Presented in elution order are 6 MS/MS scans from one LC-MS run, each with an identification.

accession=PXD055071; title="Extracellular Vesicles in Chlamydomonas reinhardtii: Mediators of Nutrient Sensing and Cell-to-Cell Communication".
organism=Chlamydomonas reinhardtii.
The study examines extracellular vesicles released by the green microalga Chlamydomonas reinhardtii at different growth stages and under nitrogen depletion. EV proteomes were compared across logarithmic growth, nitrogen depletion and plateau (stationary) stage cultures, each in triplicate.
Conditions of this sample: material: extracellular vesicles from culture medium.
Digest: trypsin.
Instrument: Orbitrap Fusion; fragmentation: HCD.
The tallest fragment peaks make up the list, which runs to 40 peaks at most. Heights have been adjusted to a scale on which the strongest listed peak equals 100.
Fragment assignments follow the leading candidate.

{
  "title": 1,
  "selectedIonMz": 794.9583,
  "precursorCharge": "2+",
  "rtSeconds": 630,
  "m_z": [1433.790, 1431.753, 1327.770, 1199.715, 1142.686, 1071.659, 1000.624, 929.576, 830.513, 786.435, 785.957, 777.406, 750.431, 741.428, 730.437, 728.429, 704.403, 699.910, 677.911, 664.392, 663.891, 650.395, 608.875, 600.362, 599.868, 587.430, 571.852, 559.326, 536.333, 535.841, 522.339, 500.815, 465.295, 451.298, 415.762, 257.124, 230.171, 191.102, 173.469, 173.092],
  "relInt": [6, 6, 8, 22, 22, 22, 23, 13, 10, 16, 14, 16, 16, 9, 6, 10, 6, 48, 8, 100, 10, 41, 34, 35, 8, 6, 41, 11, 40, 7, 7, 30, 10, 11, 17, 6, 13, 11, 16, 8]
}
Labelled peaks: 173.09 (y2-H2O) | 191.10 (y2) | 230.17 (cleaved tag) | 257.12 (internal AGQ) | 536.33 (b6(2+)) | 571.85 (b7(2+)) | 587.43 (b1) | 600.36 (b8(2+)) | 664.39 (b9(2+)) | 699.91 (b10(2+)) | 741.43 (b11-H2O(2+)) | 750.43 (b11(2+)) | 785.96 (p-H2O(2+)) | 786.44 (p-NH3(2+)) | 830.51 (b3) | 929.58 (b4) | 1000.62 (b5) | 1071.66 (b6) | 1142.69 (b7) | 1199.72 (b8) | 1327.77 (b9)
Plausible peptides:
1. [TMT6plex]-K[TMT6plex]QN[Deamidated]VAAAGQATA (confidence 90%)
2. [TMT6plex]-K[TMT6plex]Q[Deamidated]NVAAAGQATA (confidence 10%)

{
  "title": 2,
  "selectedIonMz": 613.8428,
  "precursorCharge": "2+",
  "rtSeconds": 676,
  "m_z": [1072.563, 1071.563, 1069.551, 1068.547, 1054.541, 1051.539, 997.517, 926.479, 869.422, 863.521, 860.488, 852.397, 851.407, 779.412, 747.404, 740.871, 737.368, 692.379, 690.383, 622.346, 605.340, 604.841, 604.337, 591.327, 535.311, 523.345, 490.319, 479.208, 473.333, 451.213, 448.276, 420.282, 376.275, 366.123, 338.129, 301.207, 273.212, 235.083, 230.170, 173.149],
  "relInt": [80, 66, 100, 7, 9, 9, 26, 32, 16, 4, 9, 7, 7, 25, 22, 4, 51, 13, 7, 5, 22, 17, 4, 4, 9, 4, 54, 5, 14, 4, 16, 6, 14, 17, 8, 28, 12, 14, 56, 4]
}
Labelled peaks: 230.17 (cleaved tag) | 273.21 (a1) | 301.21 (b1) | 376.28 (y1) | 420.28 (a2) | 448.28 (b2) | 490.32 (y2) | 535.31 (b3) | 604.84 (p-H2O(2+)) | 605.34 (p-H2O(2+) isotope) | 622.35 (b4) | 692.38 (y4) | 737.37 (b5) | 779.41 (y5) | 851.41 (b6) | 926.48 (y6)
Plausible peptides:
1. [TMT6plex]-AFSSDNK[TMT6plex] (confidence 99%)

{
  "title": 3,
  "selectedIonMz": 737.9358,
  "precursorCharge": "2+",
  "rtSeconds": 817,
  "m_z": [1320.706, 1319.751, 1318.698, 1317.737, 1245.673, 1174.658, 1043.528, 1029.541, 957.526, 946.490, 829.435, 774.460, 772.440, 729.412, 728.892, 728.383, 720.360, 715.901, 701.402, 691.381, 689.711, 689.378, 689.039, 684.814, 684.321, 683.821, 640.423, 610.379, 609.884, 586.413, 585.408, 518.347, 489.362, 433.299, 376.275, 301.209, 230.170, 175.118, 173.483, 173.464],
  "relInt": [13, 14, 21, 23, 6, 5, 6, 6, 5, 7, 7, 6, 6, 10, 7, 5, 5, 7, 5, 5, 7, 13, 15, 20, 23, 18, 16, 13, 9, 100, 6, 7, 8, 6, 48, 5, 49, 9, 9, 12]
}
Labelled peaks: 230.17 (cleaved tag) | 301.21 (b1) | 376.28 (y1) | 518.35 (y3) | 701.40 (b5) | 729.41 (p-NH3(2+)) | 772.44 (b6) | 774.46 (y6) | 957.53 (b8) | 1174.66 (y10)
Plausible peptides:
1. [TMT6plex]-ATEGLAANAAK[TMT6plex] (confidence 99%)

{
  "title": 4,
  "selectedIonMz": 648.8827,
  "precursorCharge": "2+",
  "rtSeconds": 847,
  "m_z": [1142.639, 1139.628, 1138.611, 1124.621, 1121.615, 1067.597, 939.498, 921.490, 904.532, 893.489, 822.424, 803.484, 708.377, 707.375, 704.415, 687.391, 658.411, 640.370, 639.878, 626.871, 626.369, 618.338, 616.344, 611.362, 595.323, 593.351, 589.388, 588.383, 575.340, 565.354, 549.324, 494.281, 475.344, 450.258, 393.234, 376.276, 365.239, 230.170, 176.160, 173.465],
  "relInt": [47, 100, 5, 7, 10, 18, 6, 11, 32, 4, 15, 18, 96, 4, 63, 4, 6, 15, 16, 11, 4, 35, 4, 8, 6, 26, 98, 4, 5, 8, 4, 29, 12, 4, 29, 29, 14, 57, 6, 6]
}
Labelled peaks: 230.17 (cleaved tag) | 365.24 (a1) | 376.28 (y1) | 393.23 (b1) | 475.34 (y2) | 494.28 (b2) | 565.35 (a3) | 575.34 (b3-H2O) | 589.39 (y3) | 593.35 (b3) | 639.88 (p-H2O(2+)) | 640.37 (p-NH3(2+)) | 687.39 (y4-NH3) | 704.42 (y4) | 708.38 (b4) | 803.48 (y5) | 822.42 (b5) | 893.49 (a6) | 904.53 (y6) | 921.49 (b6)
Plausible peptides:
1. [TMT6plex]-YTVN[Deamidated]NVK[TMT6plex] (confidence 99%)

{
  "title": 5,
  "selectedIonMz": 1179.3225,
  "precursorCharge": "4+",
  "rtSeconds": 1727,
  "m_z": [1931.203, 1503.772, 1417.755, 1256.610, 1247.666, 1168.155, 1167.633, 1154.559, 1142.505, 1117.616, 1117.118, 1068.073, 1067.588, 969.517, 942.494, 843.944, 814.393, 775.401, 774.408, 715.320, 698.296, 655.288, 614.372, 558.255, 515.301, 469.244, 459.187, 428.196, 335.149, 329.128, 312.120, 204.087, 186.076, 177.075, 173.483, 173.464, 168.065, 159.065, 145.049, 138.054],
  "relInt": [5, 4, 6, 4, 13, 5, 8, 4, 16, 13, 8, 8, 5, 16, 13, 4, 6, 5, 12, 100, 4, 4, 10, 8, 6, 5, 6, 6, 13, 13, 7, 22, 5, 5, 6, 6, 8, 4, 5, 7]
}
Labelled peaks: 329.13 (internal C[Carbamidomethyl]PA) | 335.15 (y2) | 428.20 (internal VC[Carbamidomethyl]PA) | 515.30 (b3) | 614.37 (b4) | 698.30 (y6-NH3) | 715.32 (y6) | 774.41 (b5) | 814.39 (y7) | 942.49 (b7) | 969.52 (b14(2+)) | 1067.59 (b16(2+)) | 1117.12 (b17(2+)) | 1117.62 (b17(2+) isotope) | 1142.51 (y10) | 1154.56 (b9) | 1167.63 (b18(2+)) | 1247.67 (b19(2+)) | 1417.76 (b23(2+)) | 1503.77 (b25(2+))
Plausible peptides:
1. [TMT6plex]-DAVVC[Carbamidomethyl]PAPDTPVEK[TMT6plex]PVVTC[Carbamidomethyl]PSGVTAAC[Carbamidomethyl]FADPC[Carbamidomethyl]AVPPADC[Carbamidomethyl]R selected as M+2 (confidence 90%)

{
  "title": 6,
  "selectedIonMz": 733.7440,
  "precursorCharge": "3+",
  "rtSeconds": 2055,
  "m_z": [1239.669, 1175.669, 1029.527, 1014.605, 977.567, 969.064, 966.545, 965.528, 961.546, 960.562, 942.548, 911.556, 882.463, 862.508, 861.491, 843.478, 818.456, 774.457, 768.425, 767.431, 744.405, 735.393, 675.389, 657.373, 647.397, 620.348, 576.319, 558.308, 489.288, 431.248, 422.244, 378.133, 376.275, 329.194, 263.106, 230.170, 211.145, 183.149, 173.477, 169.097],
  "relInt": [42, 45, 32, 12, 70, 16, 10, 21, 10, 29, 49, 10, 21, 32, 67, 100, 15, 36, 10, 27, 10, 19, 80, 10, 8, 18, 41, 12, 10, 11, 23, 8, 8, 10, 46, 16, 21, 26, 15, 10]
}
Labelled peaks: 183.15 (internal PI-CO) | 211.15 (internal PI) | 230.17 (cleaved tag) | 263.11 (y2) | 378.13 (y3) | 489.29 (b3) | 558.31 (b4-H2O) | 576.32 (b4) | 647.40 (a5) | 657.37 (b5-H2O) | 675.39 (b5) | 735.39 (y4) | 767.43 (internal FFK[TMT6plex]D) | 774.46 (b6) | 843.48 (b7-H2O) | 861.49 (b7) | 882.46 (y5) | 911.56 (b13(2+)) | 942.55 (b8-H2O) | 960.56 (b8) | 965.53 (y6-CH4SO) | 969.06 (b14(2+)) | 977.57 (internal PIFFK[TMT6plex]D) | 1029.53 (y6) | 1175.67 (y8-CH4SO) | 1239.67 (y8)
Plausible peptides:
1. [TMT6plex]-ATSSVVSVPIFFK[TMT6plex]DPM[Oxidation] (confidence 90%)
2. [TMT6plex]-ATSSVVSVPIFFK[TMT6plex]DP[Oxidation]M (confidence 5%)